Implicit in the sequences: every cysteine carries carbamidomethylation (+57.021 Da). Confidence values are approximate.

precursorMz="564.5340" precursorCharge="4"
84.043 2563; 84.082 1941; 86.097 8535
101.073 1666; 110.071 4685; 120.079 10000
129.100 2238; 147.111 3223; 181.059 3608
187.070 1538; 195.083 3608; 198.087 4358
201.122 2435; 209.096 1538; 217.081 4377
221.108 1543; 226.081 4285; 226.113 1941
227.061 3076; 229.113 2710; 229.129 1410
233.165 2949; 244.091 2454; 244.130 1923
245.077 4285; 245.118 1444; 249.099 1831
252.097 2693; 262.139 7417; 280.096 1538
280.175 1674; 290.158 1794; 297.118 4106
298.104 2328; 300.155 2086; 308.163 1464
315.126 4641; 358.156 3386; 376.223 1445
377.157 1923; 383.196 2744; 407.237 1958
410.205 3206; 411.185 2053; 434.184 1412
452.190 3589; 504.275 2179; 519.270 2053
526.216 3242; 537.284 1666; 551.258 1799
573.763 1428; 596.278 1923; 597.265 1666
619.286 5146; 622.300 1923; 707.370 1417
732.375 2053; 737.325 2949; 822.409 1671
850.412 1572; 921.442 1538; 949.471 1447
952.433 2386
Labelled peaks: 84.043 imm. E-H2O; 84.082 imm. K-NH3; 86.097 imm. L/I; 101.073 a1; 110.071 imm. H; 120.079 imm. F; 129.100 y1-H2O; 147.111 y1; 187.070 internal-DA; 217.081 internal-DE-CO; 226.081 b2-H2O; 227.061 b2-NH3; 244.091 b2; 244.130 y2-H2O; 245.077 internal-DE; 262.139 y2; 297.118 b3-H2O; 298.104 b3-NH3; 300.155 internal-DAI; 315.126 b3; 407.237 internal-HGIV; 410.205 b4-H2O; 411.185 b4-NH3; 504.275 y4; 526.216 b5-NH3; 573.763 b11-H2O++; 596.278 b6-H2O; 619.286 y5; 707.370 y12++; 732.375 y6; 952.433 b9-H2O
Possible sequences:
1. QDAIDAVEQHGIVFIDEIDK	90%
Chemical formula: C99H155N25O35; Explained intensity: 59%; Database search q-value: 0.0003; Protein match: ATP-dependent protease ATPase subunit HslU (hslU, P0A6H6); Precursor neutral mass: 2254.107 Da

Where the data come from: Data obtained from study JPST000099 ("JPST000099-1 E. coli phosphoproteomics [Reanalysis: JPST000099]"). Sample organism: Escherichia coli. Conditions of this sample: extract: phosphopeptide enrichment. The protease used was trypsin. The spectra were recorded on TripleTOF 5600.